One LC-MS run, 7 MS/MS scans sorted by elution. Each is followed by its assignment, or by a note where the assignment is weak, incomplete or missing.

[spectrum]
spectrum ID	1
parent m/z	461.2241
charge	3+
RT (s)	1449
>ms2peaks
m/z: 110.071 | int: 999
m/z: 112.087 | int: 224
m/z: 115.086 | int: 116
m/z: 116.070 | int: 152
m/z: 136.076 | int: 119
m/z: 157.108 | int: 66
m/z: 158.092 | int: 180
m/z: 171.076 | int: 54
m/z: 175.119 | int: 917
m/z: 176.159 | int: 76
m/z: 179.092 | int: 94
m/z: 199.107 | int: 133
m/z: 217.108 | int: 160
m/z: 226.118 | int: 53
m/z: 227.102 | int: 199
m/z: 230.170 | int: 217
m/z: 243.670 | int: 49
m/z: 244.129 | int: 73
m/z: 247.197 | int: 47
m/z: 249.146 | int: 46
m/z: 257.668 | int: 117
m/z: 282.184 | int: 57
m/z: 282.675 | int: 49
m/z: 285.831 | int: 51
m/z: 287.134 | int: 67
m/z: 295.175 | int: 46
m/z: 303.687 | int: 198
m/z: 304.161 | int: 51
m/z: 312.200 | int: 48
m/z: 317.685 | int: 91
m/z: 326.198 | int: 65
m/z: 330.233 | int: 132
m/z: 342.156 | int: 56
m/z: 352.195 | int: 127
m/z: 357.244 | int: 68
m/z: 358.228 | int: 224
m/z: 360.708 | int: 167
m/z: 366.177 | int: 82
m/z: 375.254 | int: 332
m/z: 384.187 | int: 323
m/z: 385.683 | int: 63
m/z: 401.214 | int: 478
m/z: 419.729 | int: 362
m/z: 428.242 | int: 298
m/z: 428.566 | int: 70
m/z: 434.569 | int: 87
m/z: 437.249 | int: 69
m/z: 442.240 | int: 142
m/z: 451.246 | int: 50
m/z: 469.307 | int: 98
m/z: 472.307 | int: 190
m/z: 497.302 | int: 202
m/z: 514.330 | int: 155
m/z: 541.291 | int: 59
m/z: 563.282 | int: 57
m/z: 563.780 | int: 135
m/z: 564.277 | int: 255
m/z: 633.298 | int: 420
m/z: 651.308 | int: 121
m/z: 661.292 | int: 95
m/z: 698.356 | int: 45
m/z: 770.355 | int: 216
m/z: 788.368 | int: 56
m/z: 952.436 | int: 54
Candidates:
- [+229.1629]-QRHS[+79.9663]YPER | 99%
Fragment matches:
110.071 → immonium H
175.119 → y1
401.214 → y3
633.298 → y5-H3PO4
384.187 → y3-NH3
564.277 → y4
112.087 → immonium R-NH3
358.228 → b1
230.170 → whole tag
770.355 → y6-H3PO4
497.302 → b2-NH3
227.102 → int PE
158.092 → y1-NH3
360.708 → b4-H3PO4²⁺
514.330 → b2
442.240 → b5-H3PO4²⁺
199.107 → int PE-CO
330.233 → a1
136.076 → immonium Y
257.668 → b2²⁺
317.685 → b3-NH3²⁺
428.566 → p-H3PO4³⁺
287.134 → y2-NH3
157.108 → y1-H2O
326.198 → b3²⁺
385.683 → y6-H3PO4²⁺
304.161 → y2

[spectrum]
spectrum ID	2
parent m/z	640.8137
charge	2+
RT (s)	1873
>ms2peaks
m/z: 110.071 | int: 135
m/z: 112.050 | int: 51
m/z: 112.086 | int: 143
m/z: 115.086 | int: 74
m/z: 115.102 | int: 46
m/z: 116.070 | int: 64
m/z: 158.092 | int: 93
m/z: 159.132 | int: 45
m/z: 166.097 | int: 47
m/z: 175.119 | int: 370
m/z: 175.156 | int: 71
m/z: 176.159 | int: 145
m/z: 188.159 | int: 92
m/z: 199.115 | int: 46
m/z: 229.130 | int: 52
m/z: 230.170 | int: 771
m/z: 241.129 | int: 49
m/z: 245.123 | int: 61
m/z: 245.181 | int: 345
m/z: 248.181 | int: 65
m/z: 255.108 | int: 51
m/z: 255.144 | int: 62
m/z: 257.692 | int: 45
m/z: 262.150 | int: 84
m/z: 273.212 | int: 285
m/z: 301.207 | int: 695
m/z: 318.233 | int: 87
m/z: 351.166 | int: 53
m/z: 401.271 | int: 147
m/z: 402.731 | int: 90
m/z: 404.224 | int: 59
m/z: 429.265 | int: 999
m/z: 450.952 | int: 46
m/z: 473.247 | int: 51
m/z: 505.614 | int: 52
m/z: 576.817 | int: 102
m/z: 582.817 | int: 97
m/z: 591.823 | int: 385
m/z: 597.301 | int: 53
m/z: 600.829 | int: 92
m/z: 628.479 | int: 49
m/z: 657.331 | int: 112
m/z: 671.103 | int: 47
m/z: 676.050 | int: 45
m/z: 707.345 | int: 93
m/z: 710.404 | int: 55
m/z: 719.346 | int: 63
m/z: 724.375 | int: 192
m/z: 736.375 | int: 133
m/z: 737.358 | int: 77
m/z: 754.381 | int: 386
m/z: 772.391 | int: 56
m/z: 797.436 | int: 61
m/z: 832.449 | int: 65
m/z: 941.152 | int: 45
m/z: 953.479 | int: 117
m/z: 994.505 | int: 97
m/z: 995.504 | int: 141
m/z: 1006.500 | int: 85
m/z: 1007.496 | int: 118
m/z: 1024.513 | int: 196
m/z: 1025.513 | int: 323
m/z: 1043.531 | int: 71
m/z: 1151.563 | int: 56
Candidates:
- [+229.1629]-AQPPSS[+79.9663]AASR | 95%
Fragment matches:
429.265 → b2
230.170 → whole tag
301.207 → b1
754.381 → y8-H3PO4
591.823 → p-H3PO4²⁺
175.119 → y1
273.212 → a1
401.271 → a2
112.086 → immonium R-NH3
657.331 → y7-H3PO4
158.092 → y1-NH3
262.150 → y2
245.123 → y2-NH3
404.224 → y4
710.404 → b5
473.247 → y5-H3PO4

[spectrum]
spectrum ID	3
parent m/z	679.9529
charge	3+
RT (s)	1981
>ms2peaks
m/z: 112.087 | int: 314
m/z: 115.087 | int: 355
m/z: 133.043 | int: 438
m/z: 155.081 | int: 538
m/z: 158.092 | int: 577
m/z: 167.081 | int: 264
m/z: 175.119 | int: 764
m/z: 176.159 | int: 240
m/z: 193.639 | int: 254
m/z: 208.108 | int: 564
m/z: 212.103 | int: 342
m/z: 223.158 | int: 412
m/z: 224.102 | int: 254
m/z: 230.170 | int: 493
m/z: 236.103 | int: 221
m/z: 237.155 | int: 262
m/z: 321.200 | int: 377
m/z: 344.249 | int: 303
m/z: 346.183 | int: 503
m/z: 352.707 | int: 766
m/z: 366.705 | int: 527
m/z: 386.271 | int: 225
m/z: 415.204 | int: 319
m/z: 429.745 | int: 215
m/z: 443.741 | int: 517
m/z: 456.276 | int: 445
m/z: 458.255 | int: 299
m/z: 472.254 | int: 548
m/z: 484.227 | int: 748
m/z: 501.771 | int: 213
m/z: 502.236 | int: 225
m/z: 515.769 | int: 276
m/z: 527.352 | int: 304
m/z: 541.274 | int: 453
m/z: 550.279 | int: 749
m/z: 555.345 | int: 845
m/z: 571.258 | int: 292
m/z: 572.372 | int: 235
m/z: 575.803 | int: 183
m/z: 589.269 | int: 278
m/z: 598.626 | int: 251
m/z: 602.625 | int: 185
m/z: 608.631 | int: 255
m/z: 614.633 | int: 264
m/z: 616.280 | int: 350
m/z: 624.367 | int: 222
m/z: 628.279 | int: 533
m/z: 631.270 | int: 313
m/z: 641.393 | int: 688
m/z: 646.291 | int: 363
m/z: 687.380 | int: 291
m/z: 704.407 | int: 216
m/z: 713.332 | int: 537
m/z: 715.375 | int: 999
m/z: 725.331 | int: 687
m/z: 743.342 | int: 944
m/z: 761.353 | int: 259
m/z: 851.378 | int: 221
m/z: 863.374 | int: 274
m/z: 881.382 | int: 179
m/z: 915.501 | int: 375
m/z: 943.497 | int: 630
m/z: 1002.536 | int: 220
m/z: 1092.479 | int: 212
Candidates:
- [+229.1629]-RSVC[+57.0215]PGGSS[+79.9663]PGSSS[+79.9663]GGGR | 95%
Fragment matches:
715.375 → b4-NH3
743.342 → y9-H3PO4
555.345 → b3-NH3
175.119 → y1
550.279 → b9-H3PO4²⁺
943.497 → b7
158.092 → y1-NH3
208.108 → y5-H3PO4²⁺
472.254 → b7²⁺
155.081 → int PG
366.705 → b4²⁺
443.741 → b6²⁺
346.183 → y4
230.170 → whole tag
456.276 → b2-NH3
133.043 → immonium C(cam)
915.501 → a7
646.291 → y8-H3PO4
212.103 → int PGG
415.204 → y5-H3PO4
112.087 → immonium R-NH3
589.269 → y7-H3PO4
515.769 → b8²⁺
237.155 → b2²⁺
193.639 → b1²⁺
572.372 → b3
386.271 → b1
502.236 → y6-H3PO4

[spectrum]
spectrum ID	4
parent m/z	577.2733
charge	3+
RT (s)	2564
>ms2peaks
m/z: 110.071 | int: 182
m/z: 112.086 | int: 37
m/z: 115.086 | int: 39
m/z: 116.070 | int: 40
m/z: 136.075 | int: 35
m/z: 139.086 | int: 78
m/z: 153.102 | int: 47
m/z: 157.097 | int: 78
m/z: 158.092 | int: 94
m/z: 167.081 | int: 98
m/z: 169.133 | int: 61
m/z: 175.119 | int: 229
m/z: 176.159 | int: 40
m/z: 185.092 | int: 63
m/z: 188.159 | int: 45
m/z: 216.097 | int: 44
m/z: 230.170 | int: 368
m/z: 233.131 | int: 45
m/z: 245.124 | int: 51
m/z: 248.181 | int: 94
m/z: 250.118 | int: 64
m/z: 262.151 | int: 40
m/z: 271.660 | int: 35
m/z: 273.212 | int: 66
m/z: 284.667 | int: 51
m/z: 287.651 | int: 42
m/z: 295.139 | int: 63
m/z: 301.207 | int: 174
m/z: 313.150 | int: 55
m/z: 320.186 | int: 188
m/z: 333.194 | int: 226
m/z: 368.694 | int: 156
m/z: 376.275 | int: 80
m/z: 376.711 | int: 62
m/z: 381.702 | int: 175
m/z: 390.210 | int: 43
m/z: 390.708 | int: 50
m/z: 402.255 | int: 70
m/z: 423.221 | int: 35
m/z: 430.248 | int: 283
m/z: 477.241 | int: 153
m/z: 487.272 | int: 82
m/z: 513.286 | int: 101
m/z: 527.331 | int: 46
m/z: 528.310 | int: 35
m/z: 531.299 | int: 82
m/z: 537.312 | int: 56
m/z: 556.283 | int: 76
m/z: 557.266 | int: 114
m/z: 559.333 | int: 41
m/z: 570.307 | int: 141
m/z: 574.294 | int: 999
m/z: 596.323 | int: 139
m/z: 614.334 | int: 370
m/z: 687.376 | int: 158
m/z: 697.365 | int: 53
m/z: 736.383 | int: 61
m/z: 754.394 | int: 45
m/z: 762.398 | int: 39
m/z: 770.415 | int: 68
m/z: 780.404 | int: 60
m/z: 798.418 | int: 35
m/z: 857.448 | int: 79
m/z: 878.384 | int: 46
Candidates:
- [+229.1629]-AETT[+79.9663]PSM[+15.9949]IPSQSR | 95%
Fragment matches:
574.294 → y5
614.334 → b4-H3PO4
230.170 → whole tag
430.248 → b2
175.119 → y1
301.207 → b1
687.376 → y6
477.241 → y4
557.266 → y5-NH3
513.286 → b3-H2O
167.081 → int PS-H2O
158.092 → y1-NH3
531.299 → b3
857.448 → y8-CH4SO
157.097 → int PS-CO
556.283 → y5-H2O
402.255 → a2
770.415 → y7-CH4SO
273.212 → a1
295.139 → int PSQ-H2O
185.092 → int PS
313.150 → int PSQ
245.124 → y2-NH3
878.384 → b6-H2O
216.097 → int SQ
390.210 → y3
287.651 → y5²⁺
262.151 → y2
112.086 → immonium R-NH3
798.418 → b6-H3PO4

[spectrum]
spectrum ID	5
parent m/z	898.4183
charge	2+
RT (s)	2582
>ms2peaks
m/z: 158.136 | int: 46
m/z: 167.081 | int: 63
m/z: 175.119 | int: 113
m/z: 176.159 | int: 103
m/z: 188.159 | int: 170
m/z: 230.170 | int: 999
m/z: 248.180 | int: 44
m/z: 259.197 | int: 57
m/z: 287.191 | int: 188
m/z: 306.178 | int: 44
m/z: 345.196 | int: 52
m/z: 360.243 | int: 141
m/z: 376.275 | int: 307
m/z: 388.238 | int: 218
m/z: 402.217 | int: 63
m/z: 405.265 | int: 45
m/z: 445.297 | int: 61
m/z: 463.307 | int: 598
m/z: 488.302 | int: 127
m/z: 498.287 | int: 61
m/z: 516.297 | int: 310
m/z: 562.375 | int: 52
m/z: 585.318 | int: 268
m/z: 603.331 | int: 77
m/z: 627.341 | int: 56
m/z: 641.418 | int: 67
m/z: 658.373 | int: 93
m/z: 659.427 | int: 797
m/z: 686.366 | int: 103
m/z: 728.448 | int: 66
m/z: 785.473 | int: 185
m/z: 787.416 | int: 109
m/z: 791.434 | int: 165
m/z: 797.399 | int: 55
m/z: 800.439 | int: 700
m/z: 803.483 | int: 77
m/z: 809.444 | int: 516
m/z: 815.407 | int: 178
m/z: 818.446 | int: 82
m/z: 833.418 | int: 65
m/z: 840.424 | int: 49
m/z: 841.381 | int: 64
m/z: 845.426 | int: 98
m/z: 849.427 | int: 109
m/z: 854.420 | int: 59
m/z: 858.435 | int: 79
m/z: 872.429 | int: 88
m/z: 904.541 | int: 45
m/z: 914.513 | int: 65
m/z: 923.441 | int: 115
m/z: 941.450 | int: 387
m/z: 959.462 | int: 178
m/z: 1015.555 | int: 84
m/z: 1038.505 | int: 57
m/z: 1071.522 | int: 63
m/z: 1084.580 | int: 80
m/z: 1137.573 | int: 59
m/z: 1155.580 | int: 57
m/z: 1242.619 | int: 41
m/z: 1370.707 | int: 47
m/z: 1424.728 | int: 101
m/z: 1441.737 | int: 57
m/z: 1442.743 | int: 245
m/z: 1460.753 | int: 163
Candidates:
- [+229.1629]-GTQST[+79.9663]EGS[+79.9663]PVSK[+229.1629] | 55%
- [+229.1629]-GTQS[+79.9663]TEGS[+79.9663]PVSK[+229.1629] | 45%
Fragment matches, assuming the first:
230.170 → whole tag
659.427 → y4
463.307 → y2
516.297 → b3
376.275 → y1
585.318 → b4-H2O
388.238 → b2
287.191 → b1
785.473 → y6-H3PO4
815.407 → b6-H3PO4
360.243 → a2
488.302 → a3
849.427 → p-H3PO4²⁺
686.366 → b5-H3PO4
872.429 → b7-H3PO4
603.331 → b4
641.418 → y4-H2O
728.448 → y5-H3PO4
914.513 → y7-H3PO4
445.297 → y2-H2O
498.287 → b3-H2O
259.197 → a1
562.375 → y3

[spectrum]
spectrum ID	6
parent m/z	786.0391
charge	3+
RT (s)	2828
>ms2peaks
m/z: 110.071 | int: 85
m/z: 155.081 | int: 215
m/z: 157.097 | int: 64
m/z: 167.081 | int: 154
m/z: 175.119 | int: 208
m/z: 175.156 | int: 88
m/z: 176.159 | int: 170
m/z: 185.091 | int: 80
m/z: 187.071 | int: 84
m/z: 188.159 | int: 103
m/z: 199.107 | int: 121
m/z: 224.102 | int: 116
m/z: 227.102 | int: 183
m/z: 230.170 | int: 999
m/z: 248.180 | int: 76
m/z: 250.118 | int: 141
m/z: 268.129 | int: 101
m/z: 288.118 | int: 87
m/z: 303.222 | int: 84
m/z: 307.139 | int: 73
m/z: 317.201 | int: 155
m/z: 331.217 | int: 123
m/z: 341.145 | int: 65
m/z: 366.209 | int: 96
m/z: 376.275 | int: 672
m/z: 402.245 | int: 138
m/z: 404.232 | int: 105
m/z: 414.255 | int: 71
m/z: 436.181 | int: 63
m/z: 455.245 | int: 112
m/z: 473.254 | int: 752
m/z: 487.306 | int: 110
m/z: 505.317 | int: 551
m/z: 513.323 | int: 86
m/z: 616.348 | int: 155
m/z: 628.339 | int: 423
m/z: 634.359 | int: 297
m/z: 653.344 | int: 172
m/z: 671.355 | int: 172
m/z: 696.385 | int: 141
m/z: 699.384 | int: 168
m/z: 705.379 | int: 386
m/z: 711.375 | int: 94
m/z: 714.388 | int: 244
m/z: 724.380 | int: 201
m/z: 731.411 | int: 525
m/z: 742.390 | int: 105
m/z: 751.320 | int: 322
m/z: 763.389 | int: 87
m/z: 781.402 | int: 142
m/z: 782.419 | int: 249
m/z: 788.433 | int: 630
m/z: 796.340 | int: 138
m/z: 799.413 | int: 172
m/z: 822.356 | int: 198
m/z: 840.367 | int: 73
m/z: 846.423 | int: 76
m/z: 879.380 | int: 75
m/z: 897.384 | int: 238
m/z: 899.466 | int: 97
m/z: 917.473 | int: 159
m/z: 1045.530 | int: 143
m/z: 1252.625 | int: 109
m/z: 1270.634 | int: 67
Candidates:
- [+229.1629]-SSS[+79.9663]PTAGPSTEGAEGPEEK[+229.1629] | 98%
Fragment matches:
230.170 → whole tag
473.254 → b3-H3PO4
376.275 → y1
788.433 → y5
505.317 → y2
731.411 → y4
751.320 → b5-H2O
634.359 → y3
714.388 → y4-NH3
897.384 → b7
155.081 → int GP
822.356 → b6-H2O
227.102 → int PE
799.413 → b7-H3PO4
671.355 → b5-H3PO4
917.473 → y6
616.348 → y3-H2O
317.201 → b1
167.081 → int PS-H2O
1045.530 → y8
199.107 → int PT
487.306 → y2-H2O
404.232 → b2
742.390 → b6-H3PO4
899.466 → y6-H2O
366.209 → y4²⁺
288.118 → int TEG
187.071 → int EG
185.091 → int PS
879.380 → b7-H2O
840.367 → b6
157.097 → int PS-CO

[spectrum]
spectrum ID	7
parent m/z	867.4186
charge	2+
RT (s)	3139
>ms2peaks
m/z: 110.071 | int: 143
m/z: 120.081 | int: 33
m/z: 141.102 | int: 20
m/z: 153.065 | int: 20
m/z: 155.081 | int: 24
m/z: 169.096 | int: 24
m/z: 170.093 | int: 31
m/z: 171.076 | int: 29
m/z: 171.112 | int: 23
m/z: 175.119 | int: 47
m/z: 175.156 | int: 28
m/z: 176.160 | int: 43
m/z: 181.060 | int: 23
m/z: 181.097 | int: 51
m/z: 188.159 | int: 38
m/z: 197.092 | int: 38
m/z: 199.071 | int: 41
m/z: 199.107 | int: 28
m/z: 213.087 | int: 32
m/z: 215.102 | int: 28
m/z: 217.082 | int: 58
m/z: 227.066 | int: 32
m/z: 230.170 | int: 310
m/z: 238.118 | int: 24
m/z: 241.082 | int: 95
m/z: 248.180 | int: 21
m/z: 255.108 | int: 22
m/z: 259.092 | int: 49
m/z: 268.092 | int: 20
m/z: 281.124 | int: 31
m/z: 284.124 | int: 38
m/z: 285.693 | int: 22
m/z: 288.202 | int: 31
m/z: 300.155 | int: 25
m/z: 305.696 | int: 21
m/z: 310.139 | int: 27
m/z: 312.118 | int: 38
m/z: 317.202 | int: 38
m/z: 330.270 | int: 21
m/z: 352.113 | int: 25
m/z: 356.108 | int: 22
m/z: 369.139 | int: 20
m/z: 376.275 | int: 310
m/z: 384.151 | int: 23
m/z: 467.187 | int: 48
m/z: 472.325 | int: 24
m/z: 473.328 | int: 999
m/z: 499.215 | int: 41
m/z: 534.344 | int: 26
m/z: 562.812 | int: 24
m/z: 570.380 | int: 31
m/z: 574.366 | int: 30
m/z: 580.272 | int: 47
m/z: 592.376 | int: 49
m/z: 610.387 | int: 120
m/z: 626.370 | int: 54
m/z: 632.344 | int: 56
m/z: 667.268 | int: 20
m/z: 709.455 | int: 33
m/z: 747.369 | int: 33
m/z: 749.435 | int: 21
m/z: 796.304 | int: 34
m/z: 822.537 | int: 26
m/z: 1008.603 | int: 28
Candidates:
- [+42.0106]-ATDTS[+79.9663]QGELVHPK[+229.1629] | 45%
- [+42.0106]-ATDT[+79.9663]SQGELVHPK[+229.1629] | 40%
- [+42.0106]-AT[+79.9663]DTSQGELVHPK[+229.1629] | 15%
Fragment matches, assuming the first:
473.328 → y2
230.170 → whole tag
376.275 → y1
110.071 → immonium H
610.387 → y3
217.082 → int TD
592.376 → y3-H2O
199.071 → int TD-H2O
312.118 → b3-H2O
197.092 → b2-H2O
709.455 → y4
1008.603 → y7
215.102 → b2
822.537 → y5
300.155 → int GEL

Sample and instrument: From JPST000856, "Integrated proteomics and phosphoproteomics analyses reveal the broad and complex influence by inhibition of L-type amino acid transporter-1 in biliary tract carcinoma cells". Sample source (organism): Homo sapiens. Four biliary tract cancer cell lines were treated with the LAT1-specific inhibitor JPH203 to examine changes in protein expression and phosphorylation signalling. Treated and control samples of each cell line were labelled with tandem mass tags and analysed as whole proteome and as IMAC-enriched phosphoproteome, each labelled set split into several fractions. Experimental condition: strain: KKU-100; material: biliary tract cancer cells; extract: IMAC phosphopeptide enrichment. Protein cleavage by trypsin. Tandem mass spectra were obtained on Q Exactive.